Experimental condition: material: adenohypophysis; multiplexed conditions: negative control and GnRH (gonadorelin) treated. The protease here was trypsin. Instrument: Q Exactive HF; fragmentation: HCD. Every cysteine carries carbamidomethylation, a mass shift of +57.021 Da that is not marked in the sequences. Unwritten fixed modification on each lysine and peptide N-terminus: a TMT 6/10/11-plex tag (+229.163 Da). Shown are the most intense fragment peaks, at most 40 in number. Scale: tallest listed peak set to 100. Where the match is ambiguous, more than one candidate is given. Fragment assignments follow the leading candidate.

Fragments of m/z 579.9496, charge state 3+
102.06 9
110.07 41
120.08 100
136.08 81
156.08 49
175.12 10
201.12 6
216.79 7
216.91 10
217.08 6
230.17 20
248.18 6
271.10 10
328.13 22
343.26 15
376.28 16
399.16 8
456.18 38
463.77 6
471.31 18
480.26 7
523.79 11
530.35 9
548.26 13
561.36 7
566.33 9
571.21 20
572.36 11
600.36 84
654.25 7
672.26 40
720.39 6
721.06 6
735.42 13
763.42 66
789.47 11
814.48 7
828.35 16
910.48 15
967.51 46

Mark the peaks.
y1 = 156.08 | y2 = 271.10 | y3 = 328.13 | y4 = 399.16 | y5 = 456.18 | y6 = 571.21 | y7 = 672.26 | y9 = 828.35 | b1 = 343.26 | b2 = 471.31 | b3 = 600.36 | b4 = 763.42 | b5 = 910.48 | b6 = 967.51 | y7-H2O = 654.25 | a3 = 572.36 | a4 = 735.42 | int VT = 201.12 | int TD = 217.08 | immonium E = 102.06 | immonium H = 110.07 | immonium F = 120.08 | immonium Y = 136.08 | cleaved tag = 230.17

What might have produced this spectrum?
LQEYFGVTDGAGDH
Match confidence: near certain

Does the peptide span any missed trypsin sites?
None present.